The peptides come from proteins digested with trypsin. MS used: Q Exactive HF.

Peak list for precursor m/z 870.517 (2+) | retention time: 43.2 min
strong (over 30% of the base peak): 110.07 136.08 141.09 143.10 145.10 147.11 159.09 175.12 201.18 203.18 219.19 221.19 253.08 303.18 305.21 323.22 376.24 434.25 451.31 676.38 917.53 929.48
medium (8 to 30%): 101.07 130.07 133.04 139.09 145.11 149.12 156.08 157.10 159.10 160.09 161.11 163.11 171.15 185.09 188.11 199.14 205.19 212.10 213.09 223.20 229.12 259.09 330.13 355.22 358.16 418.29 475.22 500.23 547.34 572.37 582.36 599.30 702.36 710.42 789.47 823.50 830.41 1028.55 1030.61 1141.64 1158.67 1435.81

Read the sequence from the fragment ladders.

The precursor at m/z 870.517 with charge 2+ has a neutral mass of 1739.019 Da.

y ladder as read from the C-terminus, with water plus a proton (19.018) as the base:
y1 451.31: +432.29 = K(+304.21)
y2 582.36: +131.05 = M
y3 710.42: +128.06 = Q
y4 823.50: +113.08 = L/I
Final y -> MH+: 916.53 = residues not identified by this step

b-ion series, N-terminus onward, starting at 1.007 (a proton):
b1 434.25: +433.24 = E with the terminal +304.21
b2 547.34: +113.09 = L/I
b3 676.38: +129.04 = E
b4 789.47: +113.09 = L/I
b5 917.53: +128.06 = Q
b6 1030.61: +113.08 = L/I
b7 1158.67: +128.06 = Q
Step from the last b ion to MH+ less water: 563.35 = a gap that could be K(+304.21) + M

The matched peptide is [iTRAQ8plex]-ELELQIQMK[iTRAQ8plex], calculated mass 1739.011 Da. Telling L from I takes more than these masses.

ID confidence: confident
Annotation:
| m/z | ion |
|---|---|
| 451.31 | y1 |
| 582.36 | y2 |
| 710.42 | y3 |
| 823.50 | y4 |
| 434.25 | b1 |
| 547.34 | b2 |
| 676.38 | b3 |
| 789.47 | b4 |
| 917.53 | b5 |
| 1030.61 | b6 |
| 1158.67 | b7 |
| 1141.64 | b7-NH3 |
| 101.07 | imm. Q |